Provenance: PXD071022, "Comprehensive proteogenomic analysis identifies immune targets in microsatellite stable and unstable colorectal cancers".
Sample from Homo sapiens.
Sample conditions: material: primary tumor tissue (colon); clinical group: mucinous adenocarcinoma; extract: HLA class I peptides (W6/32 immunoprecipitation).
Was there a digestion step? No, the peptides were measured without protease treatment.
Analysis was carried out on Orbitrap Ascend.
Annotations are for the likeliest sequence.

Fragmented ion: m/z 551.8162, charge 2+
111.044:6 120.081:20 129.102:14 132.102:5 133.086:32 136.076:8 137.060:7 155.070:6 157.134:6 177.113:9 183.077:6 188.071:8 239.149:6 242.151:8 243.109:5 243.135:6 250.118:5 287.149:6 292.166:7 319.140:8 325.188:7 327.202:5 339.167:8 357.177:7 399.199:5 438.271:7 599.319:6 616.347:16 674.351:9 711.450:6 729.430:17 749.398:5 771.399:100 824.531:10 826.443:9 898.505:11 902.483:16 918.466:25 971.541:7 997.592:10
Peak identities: y1 132.102, b2 292.166, b5 616.347, b6 729.430, b8 971.541, y2-H2O 242.151, y2-NH3 243.135, y3-NH3 357.177, b5-NH3 599.319, b7-NH3 826.443, immonium Y 136.076
Proposed peptide: KYPNLLNQL
Estimated confidence: 0.99
Molecular formula: C51H83N13O14 | Precursor error: -0.4 ppm | Explained intensity: 20% | Backbone bonds with an ion: 4 of 8 | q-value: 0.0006 | Residues whose order the peaks leave open: K1-Y2, P3-L5, N7-Q8